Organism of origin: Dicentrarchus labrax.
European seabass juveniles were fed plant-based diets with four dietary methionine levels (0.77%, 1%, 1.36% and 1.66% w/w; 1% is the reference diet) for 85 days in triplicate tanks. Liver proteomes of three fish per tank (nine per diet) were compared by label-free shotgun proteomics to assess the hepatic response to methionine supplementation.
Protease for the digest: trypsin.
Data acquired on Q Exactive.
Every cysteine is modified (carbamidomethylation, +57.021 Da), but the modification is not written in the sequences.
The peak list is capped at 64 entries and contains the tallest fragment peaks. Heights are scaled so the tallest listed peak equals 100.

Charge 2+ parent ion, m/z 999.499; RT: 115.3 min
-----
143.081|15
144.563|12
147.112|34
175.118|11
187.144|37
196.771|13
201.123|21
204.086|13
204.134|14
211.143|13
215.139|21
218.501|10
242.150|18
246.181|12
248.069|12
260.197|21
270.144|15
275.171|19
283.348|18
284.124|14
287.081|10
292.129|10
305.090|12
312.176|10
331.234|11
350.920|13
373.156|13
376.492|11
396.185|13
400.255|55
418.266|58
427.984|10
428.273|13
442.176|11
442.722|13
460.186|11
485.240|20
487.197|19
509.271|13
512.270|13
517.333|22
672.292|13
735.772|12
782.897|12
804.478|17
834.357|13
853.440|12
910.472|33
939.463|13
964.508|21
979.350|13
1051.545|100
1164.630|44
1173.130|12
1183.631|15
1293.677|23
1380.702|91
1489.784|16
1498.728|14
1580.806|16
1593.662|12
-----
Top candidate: LSGCSLSEISCSSLVSALK
Reliability: 0.99
PTMs: only the fixed ones
Formula: C82H144N22O31S2
Theoretical neutral mass: 1996.9809 Da
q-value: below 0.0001
Order taken from the database: L1-S2, G3-C4, S5-L6, S12-L14
Peak assignments:
147.112,y1
260.197,y2
331.234,y3
418.266,y4
517.333,y5
804.478,y8
964.508,y9
1051.545,y10
1164.630,y11
1293.677,y12
1380.702,y13
1580.806,y15
201.123,b2
834.357,b8
400.255,y4-H2O
487.197,b5-H2O
248.069,internal CS
287.081,internal SGC-H2O
305.090,internal SGC